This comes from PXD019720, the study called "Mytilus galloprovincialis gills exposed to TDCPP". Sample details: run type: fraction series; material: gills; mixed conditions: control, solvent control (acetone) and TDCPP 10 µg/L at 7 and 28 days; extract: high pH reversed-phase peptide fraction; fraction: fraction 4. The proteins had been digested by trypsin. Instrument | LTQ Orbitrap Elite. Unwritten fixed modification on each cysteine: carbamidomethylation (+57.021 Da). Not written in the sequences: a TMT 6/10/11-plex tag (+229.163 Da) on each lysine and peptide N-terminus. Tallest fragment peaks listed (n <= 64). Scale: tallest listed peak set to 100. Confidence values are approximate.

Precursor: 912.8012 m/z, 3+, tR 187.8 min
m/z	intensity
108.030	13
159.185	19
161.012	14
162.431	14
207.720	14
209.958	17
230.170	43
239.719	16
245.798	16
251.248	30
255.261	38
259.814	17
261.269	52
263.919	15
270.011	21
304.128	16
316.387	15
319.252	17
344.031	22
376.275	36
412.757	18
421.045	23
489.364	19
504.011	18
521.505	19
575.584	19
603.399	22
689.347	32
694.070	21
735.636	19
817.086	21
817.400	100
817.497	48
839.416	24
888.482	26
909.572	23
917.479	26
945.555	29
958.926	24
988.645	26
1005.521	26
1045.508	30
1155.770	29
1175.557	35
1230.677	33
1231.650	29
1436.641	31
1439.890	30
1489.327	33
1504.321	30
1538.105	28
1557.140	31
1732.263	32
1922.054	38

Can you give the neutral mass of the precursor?
Multiplying (m/z − 1.00728) by 3 gives a neutral mass of 2735.382 Da.

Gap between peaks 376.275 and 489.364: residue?
Taking the difference yields 113.089, in agreement with leucine or isoleucine (L/I), residue mass 113.084.

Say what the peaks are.
y(1) +K 376.275
y(2) +L 489.364
y(3) +N 603.399
y(5) +VD 817.497
y(6) +Q 945.555
b(4) 689.347
b(5) +Q 817.400
b(7) +VE 1045.508
b(10) +EFD 1436.641
cleaved tag 230.170

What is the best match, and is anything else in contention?
SWADQVEEFDINQQVDNLK, probability 0.99